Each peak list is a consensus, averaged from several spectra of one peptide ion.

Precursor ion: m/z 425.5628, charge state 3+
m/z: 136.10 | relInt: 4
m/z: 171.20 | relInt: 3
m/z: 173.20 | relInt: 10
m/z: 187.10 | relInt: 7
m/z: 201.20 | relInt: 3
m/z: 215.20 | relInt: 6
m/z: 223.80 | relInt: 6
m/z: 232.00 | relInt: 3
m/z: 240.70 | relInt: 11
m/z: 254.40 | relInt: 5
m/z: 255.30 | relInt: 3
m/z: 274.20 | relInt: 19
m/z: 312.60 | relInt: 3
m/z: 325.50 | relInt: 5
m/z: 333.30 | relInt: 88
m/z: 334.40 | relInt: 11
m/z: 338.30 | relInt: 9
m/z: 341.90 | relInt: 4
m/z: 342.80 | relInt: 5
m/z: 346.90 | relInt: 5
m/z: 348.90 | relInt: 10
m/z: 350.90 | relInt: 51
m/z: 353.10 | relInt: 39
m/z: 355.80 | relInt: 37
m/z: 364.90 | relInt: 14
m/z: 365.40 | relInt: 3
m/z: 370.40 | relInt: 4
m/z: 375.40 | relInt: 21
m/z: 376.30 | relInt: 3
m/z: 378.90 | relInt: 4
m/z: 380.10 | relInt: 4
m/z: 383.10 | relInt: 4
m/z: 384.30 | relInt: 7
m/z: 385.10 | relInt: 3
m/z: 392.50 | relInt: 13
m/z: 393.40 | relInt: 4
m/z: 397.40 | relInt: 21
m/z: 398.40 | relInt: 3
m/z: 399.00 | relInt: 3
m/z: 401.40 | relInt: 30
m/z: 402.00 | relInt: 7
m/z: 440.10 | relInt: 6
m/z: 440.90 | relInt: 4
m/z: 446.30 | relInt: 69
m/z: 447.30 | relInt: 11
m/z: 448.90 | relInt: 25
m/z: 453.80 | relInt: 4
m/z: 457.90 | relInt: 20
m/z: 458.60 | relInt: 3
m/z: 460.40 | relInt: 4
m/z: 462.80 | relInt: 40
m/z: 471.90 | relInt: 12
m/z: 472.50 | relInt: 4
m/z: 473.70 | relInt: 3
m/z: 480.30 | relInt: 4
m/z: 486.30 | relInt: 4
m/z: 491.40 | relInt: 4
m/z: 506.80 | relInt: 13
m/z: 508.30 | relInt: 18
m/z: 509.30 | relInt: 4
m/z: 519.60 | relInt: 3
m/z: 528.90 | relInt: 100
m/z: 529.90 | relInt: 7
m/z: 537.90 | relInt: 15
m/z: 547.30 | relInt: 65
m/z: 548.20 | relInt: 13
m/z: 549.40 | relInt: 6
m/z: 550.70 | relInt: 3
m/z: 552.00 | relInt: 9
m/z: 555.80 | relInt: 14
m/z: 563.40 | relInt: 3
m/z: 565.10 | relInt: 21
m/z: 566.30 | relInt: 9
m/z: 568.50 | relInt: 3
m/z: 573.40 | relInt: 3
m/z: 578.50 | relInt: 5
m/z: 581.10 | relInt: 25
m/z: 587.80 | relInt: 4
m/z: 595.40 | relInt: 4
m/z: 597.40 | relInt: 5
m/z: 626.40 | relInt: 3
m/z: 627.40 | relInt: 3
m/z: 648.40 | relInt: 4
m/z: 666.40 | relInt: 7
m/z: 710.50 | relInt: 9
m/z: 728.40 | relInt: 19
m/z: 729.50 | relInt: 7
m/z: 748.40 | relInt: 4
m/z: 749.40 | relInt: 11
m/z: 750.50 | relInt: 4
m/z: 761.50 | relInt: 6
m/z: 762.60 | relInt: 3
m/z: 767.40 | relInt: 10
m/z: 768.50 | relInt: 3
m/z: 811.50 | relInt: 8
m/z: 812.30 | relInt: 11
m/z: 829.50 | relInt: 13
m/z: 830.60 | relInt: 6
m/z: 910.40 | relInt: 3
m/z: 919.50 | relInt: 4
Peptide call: TVHGIGYTLGEK, probability 0.99
Modifications: none | Molecular formula: C57H91N15O18 | Share of listed intensity explained: 55%
Peak assignments: 333.30 -> y3 +GEK; 446.30 -> y4 +L; 547.30 -> y5 +T; 355.80 -> y6^2+ +Y; 767.40 -> y7 +G; 384.30 -> y7^2+; 537.90 -> y10^2+ +HGI; 201.20 -> b2 +TV; 338.30 -> b3 +H; 508.30 -> b5 +GI; 728.40 -> b7 +GY; 364.90 -> b7^2+; 829.50 -> b8 +T; 471.90 -> b9^2+ +L; 565.10 -> b11^2+ +GE; 749.40 -> y7-H2O; 375.40 -> y7-H2O^2+; 528.90 -> y10-H2O^2+; 462.80 -> b9-H2O^2+; 555.80 -> b11-H2O^2+; 173.20 -> a2; 274.20 -> y5^2+ or b6-H2O^2+; 136.10 -> imm(Y); 447.30 -> y4 iso1; 509.30 -> b5 iso1; 548.20 -> y5 iso1; 729.50 -> b7 iso1; 750.50 -> y7-H2O iso1; 768.50 -> y7 iso1; 830.60 -> b8 iso1

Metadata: Origin (species): Escherichia coli. The technique used to fragment the peptides was CID. Fragment masses are of low resolution, good to about 0.5 m/z.